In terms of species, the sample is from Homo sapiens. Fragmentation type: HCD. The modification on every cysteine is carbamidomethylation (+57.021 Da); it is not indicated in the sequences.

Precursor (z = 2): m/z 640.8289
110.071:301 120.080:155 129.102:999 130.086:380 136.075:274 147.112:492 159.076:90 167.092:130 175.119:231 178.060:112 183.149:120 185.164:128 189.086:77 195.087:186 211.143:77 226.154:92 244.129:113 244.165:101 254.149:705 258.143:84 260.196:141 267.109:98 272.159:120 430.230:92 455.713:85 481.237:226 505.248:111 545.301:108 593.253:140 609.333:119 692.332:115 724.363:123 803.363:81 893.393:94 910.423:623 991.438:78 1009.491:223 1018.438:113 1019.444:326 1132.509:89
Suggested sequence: GTLVGEDKYGNK
Probability correct: 99%
Modified residues: none
Theoretical neutral mass: 1279.6408 Da
Error: +1.9 ppm
Share of listed intensity explained: 61%
Bond coverage: 7 of 11
Taxon: Homo sapiens
Precursor neutral mass: 1279.643 Da
Assignments:
- 129.102: y1-H2O
- 130.086: y1-NH3
- 136.075: Y immonium
- 147.112: y1
- 159.076: b2
- 244.129: y2-NH3
- 244.165: a3
- 254.149: b3-H2O
- 272.159: b3
- 455.713: y8^2
- 481.237: y4
- 505.248: y9^2
- 609.333: y5
- 724.363: y6
- 893.393: y8-NH3
- 910.423: y8
- 1009.491: y9